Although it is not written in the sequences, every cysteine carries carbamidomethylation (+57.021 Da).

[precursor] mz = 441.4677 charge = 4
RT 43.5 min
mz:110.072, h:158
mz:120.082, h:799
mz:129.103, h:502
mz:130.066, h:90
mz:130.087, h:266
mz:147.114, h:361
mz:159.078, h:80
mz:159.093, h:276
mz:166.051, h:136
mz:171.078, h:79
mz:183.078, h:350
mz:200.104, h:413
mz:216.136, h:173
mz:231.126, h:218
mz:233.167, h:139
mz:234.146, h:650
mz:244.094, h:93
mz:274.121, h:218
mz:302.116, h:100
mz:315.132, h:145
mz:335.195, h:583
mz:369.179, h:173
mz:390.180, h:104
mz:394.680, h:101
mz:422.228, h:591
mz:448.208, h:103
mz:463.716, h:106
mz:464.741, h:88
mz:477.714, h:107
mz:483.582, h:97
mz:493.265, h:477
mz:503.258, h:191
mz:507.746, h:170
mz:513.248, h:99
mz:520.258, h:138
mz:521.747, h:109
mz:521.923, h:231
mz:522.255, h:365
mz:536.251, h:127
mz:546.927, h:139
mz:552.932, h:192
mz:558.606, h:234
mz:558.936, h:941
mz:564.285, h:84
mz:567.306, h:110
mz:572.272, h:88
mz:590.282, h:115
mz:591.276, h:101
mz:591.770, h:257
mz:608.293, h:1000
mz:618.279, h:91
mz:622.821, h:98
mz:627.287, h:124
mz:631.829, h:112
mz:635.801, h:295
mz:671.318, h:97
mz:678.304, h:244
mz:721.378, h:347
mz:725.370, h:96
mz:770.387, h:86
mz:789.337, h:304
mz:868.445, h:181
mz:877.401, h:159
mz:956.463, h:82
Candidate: AQDWEKHFLDASTSK, 0.99
Mods: none; Formula: C78H115N21O26; Monoisotopic mass: 1761.8322 Da; Mass error: +5.4 ppm; Intensity explained: 66%; Taxon: Homo sapiens; Precursor neutral mass: 1761.842 Da; Order not shown by the fragments: A1-Q2
Fragment ions: immonium H at 110.07 | immonium F at 120.08 | y1-H2O at 129.10 | y1-NH3 at 130.09 | y1 at 147.11 | internal-AS at 159.08 | b2-NH3 at 183.08 | b2 at 200.10 | y2-H2O at 216.14 | y2 at 234.15 | internal-QD at 244.09 | internal-DW-CO at 274.12 | internal-DW at 302.12 | b3 at 315.13 | y3 at 335.20 | y4 at 422.23 | b7^2 at 448.21 | y12^3 at 483.58 | y5 at 493.27 | y9^2 at 503.26 | internal-HFLD at 513.25 | b8^2 at 521.75 | y13^3 at 521.92 | y13^3 13C at 522.26 | y10^2 at 567.31 | y6-H2O at 590.28 | y6 at 608.29 | y11-H2O^2 at 622.82 | b10-NH3^2 at 627.29 | y11^2 at 631.83 | b10^2 at 635.80 | b11^2 at 671.32 | y7 at 721.38 | y8 at 868.45 | b7-H2O at 877.40

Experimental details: In terms of species, the sample is from Homo sapiens. The protease here was trypsin. Fragmentation mode: HCD.